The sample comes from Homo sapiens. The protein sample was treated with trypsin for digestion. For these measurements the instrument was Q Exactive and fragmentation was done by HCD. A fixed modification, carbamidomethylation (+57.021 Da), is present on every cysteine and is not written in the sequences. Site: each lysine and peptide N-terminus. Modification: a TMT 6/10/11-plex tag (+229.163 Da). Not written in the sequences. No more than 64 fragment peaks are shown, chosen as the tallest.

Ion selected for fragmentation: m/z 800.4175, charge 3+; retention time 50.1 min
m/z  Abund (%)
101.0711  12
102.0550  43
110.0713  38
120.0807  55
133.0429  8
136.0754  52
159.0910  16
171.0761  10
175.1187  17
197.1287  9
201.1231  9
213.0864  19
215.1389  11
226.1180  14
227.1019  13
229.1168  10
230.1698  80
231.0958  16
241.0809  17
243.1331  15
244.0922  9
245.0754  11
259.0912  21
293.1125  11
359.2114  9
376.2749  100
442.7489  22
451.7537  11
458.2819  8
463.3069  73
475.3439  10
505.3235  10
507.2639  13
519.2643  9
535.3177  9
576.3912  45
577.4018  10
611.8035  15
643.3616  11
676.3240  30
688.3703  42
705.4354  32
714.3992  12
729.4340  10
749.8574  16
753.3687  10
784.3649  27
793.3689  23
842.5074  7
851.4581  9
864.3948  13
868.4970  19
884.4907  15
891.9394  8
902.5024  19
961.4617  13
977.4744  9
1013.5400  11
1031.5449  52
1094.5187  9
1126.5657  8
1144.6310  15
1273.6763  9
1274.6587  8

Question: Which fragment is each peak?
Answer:
376.2749,y(1) +K
463.3069,y(2) +S
576.3912,y(3) +I
705.4354,y(4) +E
868.4970,y(5) +Y
359.2114,b(1) +E
458.2819,b(2) +V
688.3703,b(4) +TE
902.5024,b(6) +IT
1031.5449,b(7) +E
1144.6310,b(8) +I
1273.6763,b(9) +E
884.4907,b(6)-H2O
1013.5400,b(7)-H2O
102.0550,imm E
136.0754,imm Y
230.1698,whole tag

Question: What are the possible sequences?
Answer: EVTEITEIEEEYEISK
Probability: 0.90
Other candidates: n/a